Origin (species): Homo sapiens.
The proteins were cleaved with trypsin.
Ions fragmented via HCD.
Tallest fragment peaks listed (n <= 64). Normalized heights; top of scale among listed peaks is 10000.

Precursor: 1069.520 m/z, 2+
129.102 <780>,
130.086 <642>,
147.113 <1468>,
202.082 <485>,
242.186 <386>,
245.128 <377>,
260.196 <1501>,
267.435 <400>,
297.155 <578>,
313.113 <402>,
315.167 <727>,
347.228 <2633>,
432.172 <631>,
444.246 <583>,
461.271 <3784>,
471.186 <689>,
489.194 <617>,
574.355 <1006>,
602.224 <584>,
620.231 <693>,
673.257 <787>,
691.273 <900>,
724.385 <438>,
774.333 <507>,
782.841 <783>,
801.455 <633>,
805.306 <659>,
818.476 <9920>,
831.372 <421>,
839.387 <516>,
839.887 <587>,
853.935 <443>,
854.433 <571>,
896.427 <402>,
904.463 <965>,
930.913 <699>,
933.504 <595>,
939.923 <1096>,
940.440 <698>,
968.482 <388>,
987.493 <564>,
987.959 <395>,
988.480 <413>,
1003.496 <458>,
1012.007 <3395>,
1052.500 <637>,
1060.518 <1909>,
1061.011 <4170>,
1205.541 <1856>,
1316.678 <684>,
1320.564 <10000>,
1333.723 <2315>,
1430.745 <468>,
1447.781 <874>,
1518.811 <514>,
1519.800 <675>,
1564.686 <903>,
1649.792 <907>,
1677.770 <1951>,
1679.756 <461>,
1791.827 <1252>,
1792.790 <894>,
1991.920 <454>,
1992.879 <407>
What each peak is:
m/z 147.113: y1 +K
m/z 260.196: y2 +L
m/z 347.228: y3 +S
m/z 461.271: y4 +N
m/z 574.355: y5 +I
m/z 818.476: y7 +PF
m/z 933.504: y8 +D
m/z 1333.723: y11 +PFR
m/z 1447.781: y12 +N
m/z 724.385: y12++
m/z 1518.811: y13 +A
m/z 853.935: y15++ +GM
m/z 904.463: y16++ +T
m/z 968.482: y17++ +Q
m/z 1012.007: y18++ +S
m/z 432.172: b4
m/z 489.194: b5 +G
m/z 620.231: b6 +M
m/z 691.273: b7 +A
m/z 805.306: b8 +N
m/z 1205.541: b11 +PFR
m/z 1320.564: b12 +D
m/z 1564.686: b14 +PF
m/z 782.841: b14++
m/z 1677.770: b15 +I
m/z 839.387: b15++
m/z 1791.827: b16 +N
m/z 939.923: b17++ +S
m/z 1991.920: b18 +L
m/z 129.102: y1-H2O
m/z 130.086: y1-NH3
m/z 242.186: y2-H2O
m/z 444.246: y4-NH3
m/z 801.455: y7-NH3
m/z 1430.745: y12-NH3
m/z 1003.496: y18-NH3++
m/z 313.113: b3-H2O
m/z 471.186: b5-H2O
m/z 602.224: b6-H2O
m/z 673.257: b7-H2O
m/z 774.333: b14-NH3++
m/z 930.913: b17-H2O++
m/z 987.959: b18-NH3++
m/z 1060.518: precursor-H2O++
m/z 1061.011: precursor-NH3++
m/z 202.082: internal NS
m/z 245.128: internal PF
m/z 297.155: internal INS-H2O
m/z 315.167: internal INS
m/z 839.887: b15++ isotope
m/z 854.433: y15++ isotope
Rank 1: DSQTGMANPFRDPFINSLK, probability 0.99
Mods: none | Elemental formula: C93H144N26O30S | Intensity explained: 90% | Backbone bonds with an ion: 15 of 18 | Source protein: DET1 homolog (DET1, Q7L5Y6) | Location: 278-296 | Protein's organism: Homo sapiens | Observed mass: 2137.025 Da